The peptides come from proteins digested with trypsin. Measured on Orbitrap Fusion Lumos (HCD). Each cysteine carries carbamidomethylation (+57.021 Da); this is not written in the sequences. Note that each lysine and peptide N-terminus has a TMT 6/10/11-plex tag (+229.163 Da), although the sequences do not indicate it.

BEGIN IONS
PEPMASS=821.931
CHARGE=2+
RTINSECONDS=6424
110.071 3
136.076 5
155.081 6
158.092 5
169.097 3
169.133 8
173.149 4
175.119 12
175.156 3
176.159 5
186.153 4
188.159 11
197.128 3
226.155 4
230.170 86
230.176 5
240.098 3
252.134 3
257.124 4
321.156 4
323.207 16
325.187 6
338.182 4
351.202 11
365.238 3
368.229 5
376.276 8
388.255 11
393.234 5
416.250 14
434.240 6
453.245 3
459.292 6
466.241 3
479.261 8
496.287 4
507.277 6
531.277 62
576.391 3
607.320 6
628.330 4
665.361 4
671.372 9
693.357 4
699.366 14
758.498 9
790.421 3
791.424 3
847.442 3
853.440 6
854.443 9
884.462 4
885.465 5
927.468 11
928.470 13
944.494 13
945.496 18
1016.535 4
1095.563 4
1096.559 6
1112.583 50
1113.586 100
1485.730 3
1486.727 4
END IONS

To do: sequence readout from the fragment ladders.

The neutral mass of the precursor (m/z 821.931, 2+) is 1641.847 Da.

y series, C-terminal end first, starting from the mass of water plus a proton (19.018):
y1 175.119: +156.101 = R
y2 338.182: +163.063 = Y
y3 466.241: +128.059 = Q
y? 790.421: +324.180 = a stretch that the mass alone does not identify
y? 847.442: +57.021 = G
y? 944.494: +97.052 = P
y? 1112.583: +168.089 = possibly A + P
Final y -> MH+: 530.27 = possibly D + W, after taking off the terminal +229.16

Reading the b ions from the N-terminus, with a proton (1.007) as the start:
b1 416.250: +415.243 = W with the terminal +229.16
b2 531.277: +115.027 = D
b3 628.330: +97.053 = P
b4 699.366: +71.036 = A
b6 853.440: +154.074 = possibly G + P

These singly charged ions give only part of the sequence: WDPAPG(324.180 Da)QYR.

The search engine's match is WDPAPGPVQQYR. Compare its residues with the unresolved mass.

- PVQ: calculated 324.180, observed 324.180
Whole peptide: calculated 1641.847 Da, measured 1641.847.

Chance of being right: 0.99
Peak annotations: 175.119 is y1, 338.182 is y2, 466.241 is y3, 790.421 is y6, 847.442 is y7, 944.494 is y8, 1112.583 is y10, 416.250 is b1, 531.277 is b2, 628.330 is b3, 699.366 is b4, 853.440 is b6, 158.092 is y1-NH3, 321.156 is y2-NH3, 927.468 is y8-NH3, 1095.563 is y10-NH3, 388.255 is a1, 671.372 is a4, 252.134 is int. PGP, 325.187 is int. PVQ, 351.202 is int. PGPV, 453.245 is int. PVQQ, 479.261 is int. PGPVQ, 607.320 is int. PGPVQQ, 136.076 is Y immonium, 230.170 is tag ion, 928.470 is y8-NH3 isotope